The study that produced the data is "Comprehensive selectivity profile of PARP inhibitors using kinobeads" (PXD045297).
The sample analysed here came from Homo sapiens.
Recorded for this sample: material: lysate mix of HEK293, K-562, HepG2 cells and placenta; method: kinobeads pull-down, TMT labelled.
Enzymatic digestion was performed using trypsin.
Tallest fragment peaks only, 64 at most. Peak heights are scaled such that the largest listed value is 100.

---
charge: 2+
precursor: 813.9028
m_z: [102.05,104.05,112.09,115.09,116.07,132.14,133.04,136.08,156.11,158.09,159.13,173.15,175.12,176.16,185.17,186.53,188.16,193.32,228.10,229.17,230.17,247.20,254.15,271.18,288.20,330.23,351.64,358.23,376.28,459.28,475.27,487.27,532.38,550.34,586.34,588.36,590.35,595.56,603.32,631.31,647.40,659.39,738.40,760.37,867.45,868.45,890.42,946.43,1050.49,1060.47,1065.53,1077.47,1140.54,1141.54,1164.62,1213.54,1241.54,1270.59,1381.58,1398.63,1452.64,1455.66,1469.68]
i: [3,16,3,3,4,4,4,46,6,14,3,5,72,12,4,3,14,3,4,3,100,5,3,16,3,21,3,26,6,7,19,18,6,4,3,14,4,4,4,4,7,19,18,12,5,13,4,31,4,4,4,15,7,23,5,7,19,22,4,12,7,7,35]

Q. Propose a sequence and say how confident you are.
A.
* [+229.1629]-QEGSEEGMYVLR (very high)

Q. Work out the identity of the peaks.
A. 102.05 immonium E, 104.05 immonium M, 112.09 immonium R-NH3, 136.08 immonium Y, 158.09 y1-NH3, 175.12 y1, 230.17 whole tag, 271.18 y2-NH3, 288.20 y2, 330.23 a1, 358.23 b1, 459.28 a2, 487.27 b2, 550.34 y4, 738.40 y6, 760.37 b5, 867.45 y7, 946.43 b7, 1077.47 b8, 1140.54 y10